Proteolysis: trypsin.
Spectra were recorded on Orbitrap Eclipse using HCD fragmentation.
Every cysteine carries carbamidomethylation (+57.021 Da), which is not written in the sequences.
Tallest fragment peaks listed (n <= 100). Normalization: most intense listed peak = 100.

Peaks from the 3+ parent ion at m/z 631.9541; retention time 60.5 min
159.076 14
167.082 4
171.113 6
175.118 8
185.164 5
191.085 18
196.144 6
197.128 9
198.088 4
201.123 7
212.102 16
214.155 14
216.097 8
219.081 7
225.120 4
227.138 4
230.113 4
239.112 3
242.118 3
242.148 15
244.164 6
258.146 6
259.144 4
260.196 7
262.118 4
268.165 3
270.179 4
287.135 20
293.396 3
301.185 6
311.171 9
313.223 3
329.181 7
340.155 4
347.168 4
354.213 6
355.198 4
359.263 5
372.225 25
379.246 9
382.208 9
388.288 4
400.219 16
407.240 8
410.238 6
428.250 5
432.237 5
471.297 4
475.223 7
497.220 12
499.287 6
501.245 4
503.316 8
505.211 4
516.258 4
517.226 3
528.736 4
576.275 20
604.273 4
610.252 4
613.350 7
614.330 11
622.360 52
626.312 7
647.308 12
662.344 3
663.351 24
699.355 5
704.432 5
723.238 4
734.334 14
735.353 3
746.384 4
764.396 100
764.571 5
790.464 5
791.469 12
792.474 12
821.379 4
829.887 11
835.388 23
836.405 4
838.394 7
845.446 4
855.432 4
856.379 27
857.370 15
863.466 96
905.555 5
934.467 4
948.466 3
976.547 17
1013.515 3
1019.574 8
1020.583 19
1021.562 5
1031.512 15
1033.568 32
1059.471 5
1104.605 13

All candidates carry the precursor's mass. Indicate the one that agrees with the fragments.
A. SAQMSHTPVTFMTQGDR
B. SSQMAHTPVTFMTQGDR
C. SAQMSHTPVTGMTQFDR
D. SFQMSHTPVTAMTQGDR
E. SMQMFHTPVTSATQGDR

E

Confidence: almost certain, 99%
Fragment annotation: {"y1": 175.118, "a2": 191.085, "b2": 219.081, "y3": 347.168, "y4": 475.223, "y10^2": 516.258, "y5": 576.275, "y12-H2O^2": 626.312, "y6": 647.308, "y7": 734.334, "y15-NH3^2": 829.887, "y8": 835.388, "y15^2": 838.394, "y9": 934.467, "y10-H2O": 1013.515, "y10": 1031.512, "b9": 1059.471}
Probable second peptide in the scan: ASAGLVTCGSVLK/2 at m/z 631.84, with b2 159.076, b3 230.113, y2 260.196, b4 287.135, y3 359.263, b5 400.219, b6 499.287, y5 503.316, y6 663.351, y7 764.396, y8 863.466, y9 976.547, y10 1033.568, y11 1104.605